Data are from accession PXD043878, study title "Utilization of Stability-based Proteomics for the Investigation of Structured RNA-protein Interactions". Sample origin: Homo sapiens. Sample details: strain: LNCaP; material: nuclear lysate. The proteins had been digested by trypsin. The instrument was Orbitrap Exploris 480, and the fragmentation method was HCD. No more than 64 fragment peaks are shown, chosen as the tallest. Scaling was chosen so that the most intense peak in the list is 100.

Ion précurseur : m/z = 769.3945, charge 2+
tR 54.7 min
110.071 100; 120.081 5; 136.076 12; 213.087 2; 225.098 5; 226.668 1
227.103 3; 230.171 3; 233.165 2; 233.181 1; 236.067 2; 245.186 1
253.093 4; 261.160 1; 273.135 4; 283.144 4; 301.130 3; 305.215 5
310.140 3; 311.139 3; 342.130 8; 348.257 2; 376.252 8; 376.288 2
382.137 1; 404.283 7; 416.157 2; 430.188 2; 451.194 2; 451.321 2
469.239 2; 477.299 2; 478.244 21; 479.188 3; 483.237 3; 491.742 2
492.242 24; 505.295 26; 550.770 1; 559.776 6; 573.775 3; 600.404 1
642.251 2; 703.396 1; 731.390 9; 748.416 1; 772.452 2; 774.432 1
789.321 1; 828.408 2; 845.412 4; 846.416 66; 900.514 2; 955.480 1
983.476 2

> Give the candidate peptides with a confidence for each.
(+304.21)-AEPEDHYFLL 99%

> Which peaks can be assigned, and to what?
245.186 y2, 376.252 b1, 505.295 b2, 731.390 b4, 846.416 b5, 983.476 b6, 492.242 b6(2+), 573.775 b7(2+), 828.408 b5-H2O, 483.237 b6-H2O(2+), 348.257 a1, 477.299 a2, 703.396 a4, 955.480 a6, 225.098 internal DH-CO, 227.103 internal EP, 233.165 internal FL-CO, 253.093 internal DH, 261.160 internal FL, 273.135 internal HY-CO, 283.144 internal YF-CO, 301.130 internal HY, 311.139 internal YF, 342.130 internal PED, 382.137 internal EDH, 416.157 internal DHY, 479.188 internal PEDH, 642.251 internal PEDHY, 789.321 internal PEDHYF, 110.071 Imm-H, 120.081 Imm-F, 136.076 Imm-Y, 305.215 tag ion

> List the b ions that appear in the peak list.
b1, b2, b4, b5, b6 and b7.

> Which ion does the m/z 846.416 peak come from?
mz=846.416; ion=b5; description=the first 5 residues (AEPED), charge 1+

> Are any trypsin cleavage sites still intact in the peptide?
None.